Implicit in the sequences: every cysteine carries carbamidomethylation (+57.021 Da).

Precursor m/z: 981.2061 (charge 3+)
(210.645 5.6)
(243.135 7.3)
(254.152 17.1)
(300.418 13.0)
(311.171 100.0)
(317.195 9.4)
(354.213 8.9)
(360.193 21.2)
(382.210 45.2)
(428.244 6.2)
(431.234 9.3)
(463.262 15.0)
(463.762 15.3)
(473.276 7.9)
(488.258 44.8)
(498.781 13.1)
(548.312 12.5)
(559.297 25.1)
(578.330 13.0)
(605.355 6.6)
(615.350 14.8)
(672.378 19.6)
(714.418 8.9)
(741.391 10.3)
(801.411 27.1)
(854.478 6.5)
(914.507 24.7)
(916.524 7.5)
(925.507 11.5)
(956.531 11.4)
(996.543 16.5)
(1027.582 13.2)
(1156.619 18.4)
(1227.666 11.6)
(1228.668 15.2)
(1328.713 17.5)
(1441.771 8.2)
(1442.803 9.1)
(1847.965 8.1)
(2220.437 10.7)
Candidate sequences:
#1 VGAGPPVYLAAVLEYLTAEILELAGNAAR | 99%
Modifications: none
Precursor mass error: +0.1 ppm
Explained intensity: 60%
Backbone bonds with an ion: 17 of 28
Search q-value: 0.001
Measured neutral mass: 2940.596 Da
Stretches of unproven order: V1-P5, P6-V7, V12-L16, A27-R29
Peak labels: [(317.195, "y3"), (431.234, "y4"), (488.258, "y5"), (559.297, "y6"), (672.378, "y7"), (801.411, "y8"), (914.507, "y9"), (1027.582, "y10"), (1156.619, "y11"), (1227.666, "y12"), (1328.713, "y13"), (382.210, "b5"), (578.330, "b7"), (741.391, "b8"), (854.478, "b9"), (925.507, "b10"), (996.543, "b11"), (354.213, "a5"), (243.135, "int(LE)"), (360.193, "int(PVY)"), (473.276, "int(PVYL)"), (615.350, "int(PVYLAA)"), (1228.668, "y12 iso1")]

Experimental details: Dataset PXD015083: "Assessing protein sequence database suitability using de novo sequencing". Sample details: organism: Leucoraja erinacea (little skate); material: ampullae of Lorenzini hydrogel; extract: tryptic digest, MCX solid phase extraction. The protease used was trypsin. The data were collected using HCD fragmentation.